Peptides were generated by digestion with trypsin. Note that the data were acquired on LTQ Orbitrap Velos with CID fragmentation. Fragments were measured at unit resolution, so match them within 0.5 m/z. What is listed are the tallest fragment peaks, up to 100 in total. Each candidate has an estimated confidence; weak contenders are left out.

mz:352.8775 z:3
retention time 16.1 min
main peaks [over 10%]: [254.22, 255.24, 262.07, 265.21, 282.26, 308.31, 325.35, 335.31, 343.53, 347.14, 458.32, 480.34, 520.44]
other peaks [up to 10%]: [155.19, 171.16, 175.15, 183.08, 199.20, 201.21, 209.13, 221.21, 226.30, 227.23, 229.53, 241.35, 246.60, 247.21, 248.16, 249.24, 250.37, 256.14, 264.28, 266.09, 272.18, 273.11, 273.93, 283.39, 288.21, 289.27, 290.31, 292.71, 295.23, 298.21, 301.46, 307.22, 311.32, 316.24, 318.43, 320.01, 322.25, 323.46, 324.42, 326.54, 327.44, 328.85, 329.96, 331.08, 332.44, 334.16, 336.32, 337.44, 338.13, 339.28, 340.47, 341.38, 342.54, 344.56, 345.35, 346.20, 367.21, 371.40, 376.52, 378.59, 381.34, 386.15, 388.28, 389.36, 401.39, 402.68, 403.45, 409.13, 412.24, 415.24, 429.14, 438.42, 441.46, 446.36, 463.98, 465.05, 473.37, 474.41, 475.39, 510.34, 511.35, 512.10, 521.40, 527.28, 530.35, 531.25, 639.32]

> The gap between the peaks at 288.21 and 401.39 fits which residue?
Gap: 113.18 | Match: leucine or isoleucine (L/I) | Residue mass: 113.08

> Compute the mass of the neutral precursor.
The value is 1055.611 Da, the product of (m/z − 1.00728) and 3.

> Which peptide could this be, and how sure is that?
QRIEELIR (90%)

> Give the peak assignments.
y2 (288.21), precursor-18^3+ (347.14), y3 (401.39), y4 (530.35), y4 isotope (531.25)

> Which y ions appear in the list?
y2, y3 and y4.

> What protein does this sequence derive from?
Cullin-like_protein-like_protein (LINF_240029100, A0A6L0XQK8), residues 719 to 726.

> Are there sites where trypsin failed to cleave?
Missed cleavages: 1; C-terminal to R2.

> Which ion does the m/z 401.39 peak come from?
Identity of m/z 401.39: y3 - the last 3 residues (LIR), charge 1+.